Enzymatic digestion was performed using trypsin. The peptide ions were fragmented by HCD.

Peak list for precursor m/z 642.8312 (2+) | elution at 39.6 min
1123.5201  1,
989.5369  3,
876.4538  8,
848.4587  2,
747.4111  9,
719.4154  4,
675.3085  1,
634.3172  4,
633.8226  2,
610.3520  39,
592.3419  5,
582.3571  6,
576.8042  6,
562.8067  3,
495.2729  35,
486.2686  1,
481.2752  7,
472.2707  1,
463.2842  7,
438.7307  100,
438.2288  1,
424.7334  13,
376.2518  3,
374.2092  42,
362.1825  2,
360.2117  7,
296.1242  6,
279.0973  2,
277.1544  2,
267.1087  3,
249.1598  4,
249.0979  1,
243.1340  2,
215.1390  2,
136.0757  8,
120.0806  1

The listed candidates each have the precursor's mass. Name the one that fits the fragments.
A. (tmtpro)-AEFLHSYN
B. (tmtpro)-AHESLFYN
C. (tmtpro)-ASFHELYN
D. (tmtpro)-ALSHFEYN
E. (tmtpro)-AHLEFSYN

The answer is C. The number of matched b and y ions is 5 for A, 5 for B, 12 for C, 5 for D and 5 for E.

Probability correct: 99%
Annotation:
F immonium: 120.0806
Y immonium: 136.0757
int. EL-CO: 215.1390
int. EL: 243.1340
int. HE-H2O: 249.0979
int. LY-CO: 249.1598
int. HE: 267.1087
int. LY: 277.1544
y2-NH3+: 279.0973
y2+: 296.1242
b4++: 374.2092
b1+: 376.2518
b5++: 438.7307
b2+: 463.2842
b6-H2O++: 486.2686
b6++: 495.2729
b7++: 576.8042
a3+: 582.3571
b3-H2O+: 592.3419
b3+: 610.3520
prec-H2O++: 633.8226
prec-NH3++: 634.3172
y5+: 675.3085
a4+: 719.4154
b4+: 747.4111
a5+: 848.4587
b5+: 876.4538
b6+: 989.5369